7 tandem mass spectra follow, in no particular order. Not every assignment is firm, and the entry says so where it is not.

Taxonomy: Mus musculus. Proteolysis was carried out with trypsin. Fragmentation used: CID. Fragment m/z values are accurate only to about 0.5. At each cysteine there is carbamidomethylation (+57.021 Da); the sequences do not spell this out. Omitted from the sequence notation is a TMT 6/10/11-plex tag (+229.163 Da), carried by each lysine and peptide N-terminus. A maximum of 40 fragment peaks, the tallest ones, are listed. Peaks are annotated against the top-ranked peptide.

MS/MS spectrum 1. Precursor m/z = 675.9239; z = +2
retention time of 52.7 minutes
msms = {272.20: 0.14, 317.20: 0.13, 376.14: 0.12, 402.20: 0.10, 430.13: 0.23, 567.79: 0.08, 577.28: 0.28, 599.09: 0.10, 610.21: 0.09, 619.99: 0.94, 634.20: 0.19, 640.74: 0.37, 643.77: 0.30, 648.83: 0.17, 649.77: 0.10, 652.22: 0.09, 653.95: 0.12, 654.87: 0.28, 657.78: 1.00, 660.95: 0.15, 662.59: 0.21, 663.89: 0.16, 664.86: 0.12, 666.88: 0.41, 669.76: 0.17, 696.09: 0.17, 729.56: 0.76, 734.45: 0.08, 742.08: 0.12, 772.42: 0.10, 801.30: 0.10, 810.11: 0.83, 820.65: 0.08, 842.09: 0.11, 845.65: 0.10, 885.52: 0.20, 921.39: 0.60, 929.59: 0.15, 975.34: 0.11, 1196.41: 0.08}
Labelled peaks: 376.14 -> y1 | 652.22 -> y3 | 921.39 -> y6 | 317.20 -> b1 | 430.13 -> b2 | 975.34 -> b7 | 634.20 -> y3-18 | 402.20 -> a2 | 666.88 -> parent-18^2+
Potential peptides: {"SLPATYIK": "25%"}
Neutral mass: 1349.833 Da

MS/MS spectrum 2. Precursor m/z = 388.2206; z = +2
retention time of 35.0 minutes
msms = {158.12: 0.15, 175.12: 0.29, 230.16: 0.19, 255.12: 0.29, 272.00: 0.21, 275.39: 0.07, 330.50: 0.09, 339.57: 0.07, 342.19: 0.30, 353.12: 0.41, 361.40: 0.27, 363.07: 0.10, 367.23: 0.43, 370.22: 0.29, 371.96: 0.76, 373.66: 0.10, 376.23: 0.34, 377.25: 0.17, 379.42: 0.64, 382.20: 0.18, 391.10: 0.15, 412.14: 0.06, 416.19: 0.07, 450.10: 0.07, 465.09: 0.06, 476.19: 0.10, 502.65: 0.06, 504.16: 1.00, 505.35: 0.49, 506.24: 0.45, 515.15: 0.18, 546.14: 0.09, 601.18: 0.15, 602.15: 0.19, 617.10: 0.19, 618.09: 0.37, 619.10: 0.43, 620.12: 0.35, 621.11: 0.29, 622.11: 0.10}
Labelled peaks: -
Potential peptides: unknown
Neutral mass: 774.427 Da

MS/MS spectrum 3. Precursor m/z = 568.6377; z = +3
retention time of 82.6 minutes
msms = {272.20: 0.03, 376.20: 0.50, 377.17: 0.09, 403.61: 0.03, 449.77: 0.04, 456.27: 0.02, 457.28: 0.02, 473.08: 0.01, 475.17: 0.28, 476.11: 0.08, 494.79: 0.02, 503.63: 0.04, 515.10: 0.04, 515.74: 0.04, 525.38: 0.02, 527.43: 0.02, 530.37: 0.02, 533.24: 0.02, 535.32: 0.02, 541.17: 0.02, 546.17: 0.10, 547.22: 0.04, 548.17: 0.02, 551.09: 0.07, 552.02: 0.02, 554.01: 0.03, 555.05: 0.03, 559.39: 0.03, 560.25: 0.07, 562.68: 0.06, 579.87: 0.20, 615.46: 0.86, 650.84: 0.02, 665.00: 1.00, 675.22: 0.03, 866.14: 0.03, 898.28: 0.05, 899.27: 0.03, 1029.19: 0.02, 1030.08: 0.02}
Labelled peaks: -
Potential peptides: no confident match
Neutral mass: 1702.891 Da

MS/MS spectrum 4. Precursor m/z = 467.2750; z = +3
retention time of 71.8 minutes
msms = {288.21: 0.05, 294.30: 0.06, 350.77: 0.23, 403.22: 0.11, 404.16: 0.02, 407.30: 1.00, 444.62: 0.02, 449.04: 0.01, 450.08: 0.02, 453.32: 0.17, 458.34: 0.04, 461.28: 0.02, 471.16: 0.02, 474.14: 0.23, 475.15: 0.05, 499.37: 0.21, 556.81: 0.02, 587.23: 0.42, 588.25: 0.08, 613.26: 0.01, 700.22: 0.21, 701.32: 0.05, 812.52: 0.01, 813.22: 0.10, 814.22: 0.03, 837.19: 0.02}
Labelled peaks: -
Potential peptides: not identified
Neutral mass: 1398.803 Da

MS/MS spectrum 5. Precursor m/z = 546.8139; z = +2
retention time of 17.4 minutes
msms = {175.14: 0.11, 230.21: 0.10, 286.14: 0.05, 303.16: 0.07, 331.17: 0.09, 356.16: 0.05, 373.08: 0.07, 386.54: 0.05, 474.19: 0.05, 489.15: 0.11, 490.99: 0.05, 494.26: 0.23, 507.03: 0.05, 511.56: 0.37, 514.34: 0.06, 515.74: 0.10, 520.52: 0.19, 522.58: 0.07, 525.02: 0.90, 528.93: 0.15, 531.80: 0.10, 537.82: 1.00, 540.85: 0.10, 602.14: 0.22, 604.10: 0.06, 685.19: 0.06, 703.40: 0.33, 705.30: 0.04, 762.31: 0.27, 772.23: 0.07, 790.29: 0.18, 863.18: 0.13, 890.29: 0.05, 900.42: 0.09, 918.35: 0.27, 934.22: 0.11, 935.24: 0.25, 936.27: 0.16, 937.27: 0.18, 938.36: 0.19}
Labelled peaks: 175.14 -> y1 | 490.99 -> y4 | 604.10 -> y5 | 705.30 -> y6 | 762.31 -> y7 | 331.17 -> b1 | 489.15 -> b3 | 602.14 -> b4 | 703.40 -> b5 | 790.29 -> b6 | 918.35 -> b7 | 286.14 -> y2-17 | 373.08 -> y3-17 | 474.19 -> y4-17 | 685.19 -> b5-18 | 772.23 -> b6-18 | 900.42 -> b7-18 | 537.82 -> parent-18^2+
Potential peptides: {"TGTLTSQR": "70%", "TGTLTTNR": "30%"}
Neutral mass: 1091.613 Da

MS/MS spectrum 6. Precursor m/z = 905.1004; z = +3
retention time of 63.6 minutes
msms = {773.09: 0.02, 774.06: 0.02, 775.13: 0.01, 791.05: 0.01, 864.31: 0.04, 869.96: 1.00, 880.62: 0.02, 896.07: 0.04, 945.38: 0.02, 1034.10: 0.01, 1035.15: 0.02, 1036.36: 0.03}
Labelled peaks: -
Potential peptides: no confident match
Neutral mass: 2712.279 Da

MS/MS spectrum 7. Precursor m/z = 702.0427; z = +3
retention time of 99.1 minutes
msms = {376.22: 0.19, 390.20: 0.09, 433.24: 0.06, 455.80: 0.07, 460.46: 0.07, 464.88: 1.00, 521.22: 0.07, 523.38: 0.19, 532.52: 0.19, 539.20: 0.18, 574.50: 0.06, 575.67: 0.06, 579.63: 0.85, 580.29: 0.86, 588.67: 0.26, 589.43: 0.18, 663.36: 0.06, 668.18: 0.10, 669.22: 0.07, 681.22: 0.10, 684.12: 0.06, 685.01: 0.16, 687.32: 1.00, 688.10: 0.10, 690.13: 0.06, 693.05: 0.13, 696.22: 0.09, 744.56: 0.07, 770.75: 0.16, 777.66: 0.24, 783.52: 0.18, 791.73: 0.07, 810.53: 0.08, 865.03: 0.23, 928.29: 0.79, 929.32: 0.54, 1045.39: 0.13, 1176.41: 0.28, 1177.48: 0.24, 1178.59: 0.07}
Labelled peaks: 376.22 -> y1 | 539.20 -> y2 | 668.18 -> y3 | 928.29 -> y5 | 464.88 -> y5^2+ | 532.52 -> b7^2+ | 1176.41 -> b8 | 588.67 -> b8^2+ | 783.52 -> b11^2+ | 865.03 -> b12^2+ | 1045.39 -> b7-18 | 523.38 -> b7-18^2+ | 579.63 -> b8-18^2+ | 696.22 -> parent-18^3+ | 929.32 -> y5 13C | 1177.48 -> b8 13C
Potential peptides: {"FNEWLGSLPYEYK": "85%"}
Molecular formula: C96[13C]8H148N18[15N]2O26 | Source protein: Metallophosphoesterase domain-containing protein 1 (Mpped1, Q91ZG2) | Protein's organism: Mus musculus | Neutral mass: 2103.106 Da | Stretches of unproven order: F1-S7, P9-Y10